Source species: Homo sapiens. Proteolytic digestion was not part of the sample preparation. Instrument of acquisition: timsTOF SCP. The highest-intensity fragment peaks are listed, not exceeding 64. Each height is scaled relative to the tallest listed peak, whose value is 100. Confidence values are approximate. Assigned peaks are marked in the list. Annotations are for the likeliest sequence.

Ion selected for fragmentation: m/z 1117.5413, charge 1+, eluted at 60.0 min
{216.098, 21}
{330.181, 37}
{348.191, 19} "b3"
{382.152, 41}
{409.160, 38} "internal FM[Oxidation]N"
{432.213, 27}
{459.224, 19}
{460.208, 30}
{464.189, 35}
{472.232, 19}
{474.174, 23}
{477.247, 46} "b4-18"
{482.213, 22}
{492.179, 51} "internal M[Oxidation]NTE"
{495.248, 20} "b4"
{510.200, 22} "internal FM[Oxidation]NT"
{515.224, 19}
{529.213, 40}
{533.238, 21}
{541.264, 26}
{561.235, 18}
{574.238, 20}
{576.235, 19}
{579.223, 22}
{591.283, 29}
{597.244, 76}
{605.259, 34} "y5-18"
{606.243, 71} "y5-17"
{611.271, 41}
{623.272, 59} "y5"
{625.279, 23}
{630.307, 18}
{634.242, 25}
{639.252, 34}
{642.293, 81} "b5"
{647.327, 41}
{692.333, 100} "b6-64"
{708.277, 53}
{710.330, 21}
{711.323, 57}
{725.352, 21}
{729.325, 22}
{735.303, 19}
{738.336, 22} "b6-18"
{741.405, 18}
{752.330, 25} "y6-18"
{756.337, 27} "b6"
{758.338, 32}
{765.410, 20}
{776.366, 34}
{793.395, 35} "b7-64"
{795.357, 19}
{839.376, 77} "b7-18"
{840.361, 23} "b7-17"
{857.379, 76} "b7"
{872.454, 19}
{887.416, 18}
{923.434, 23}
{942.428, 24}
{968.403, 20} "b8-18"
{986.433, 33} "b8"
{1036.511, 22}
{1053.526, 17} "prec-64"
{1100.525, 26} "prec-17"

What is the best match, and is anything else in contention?
FLSFM[Oxidation]NTEL (confidence 0.95)

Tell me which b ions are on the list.
b3, b4, b5, b6, b7 and b8.

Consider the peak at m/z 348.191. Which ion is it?
m/z 348.191 is b3: the first 3 residues (FLS), charge 1+.

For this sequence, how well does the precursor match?
Expected m/z 1117.5234; deviation +16.0 ppm.